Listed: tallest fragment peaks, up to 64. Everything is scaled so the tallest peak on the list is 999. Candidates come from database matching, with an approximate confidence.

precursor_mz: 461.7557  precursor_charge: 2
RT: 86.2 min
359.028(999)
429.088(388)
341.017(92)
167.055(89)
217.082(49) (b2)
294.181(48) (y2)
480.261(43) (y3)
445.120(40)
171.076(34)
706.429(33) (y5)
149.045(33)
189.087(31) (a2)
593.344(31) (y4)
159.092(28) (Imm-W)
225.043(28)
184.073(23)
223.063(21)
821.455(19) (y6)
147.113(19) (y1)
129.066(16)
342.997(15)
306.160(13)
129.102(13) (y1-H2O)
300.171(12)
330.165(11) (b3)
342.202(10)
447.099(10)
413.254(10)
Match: TDLLWFK
Assignment confidence: 0.90
Alternatives: n/a
Modified residues: none
Formula: C46H67N9O11
Theoretical neutral mass: 921.4960 Da
Mass error: +0.9 ppm
Order taken from the database: none

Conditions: Sample: Phaffia rhodozyma. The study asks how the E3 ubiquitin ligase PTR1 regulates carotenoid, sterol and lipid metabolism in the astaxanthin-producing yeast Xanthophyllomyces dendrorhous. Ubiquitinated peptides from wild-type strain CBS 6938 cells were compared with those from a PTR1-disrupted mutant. Sample conditions: strain: CBS 6938; genotype: wild type; material: cells; time: 12 h culture; extract: K-ε-GG ubiquitin remnant peptide enrichment. The proteins were cleaved with trypsin. Fragment spectra were generated by HCD and measured on Q Exactive HF-X.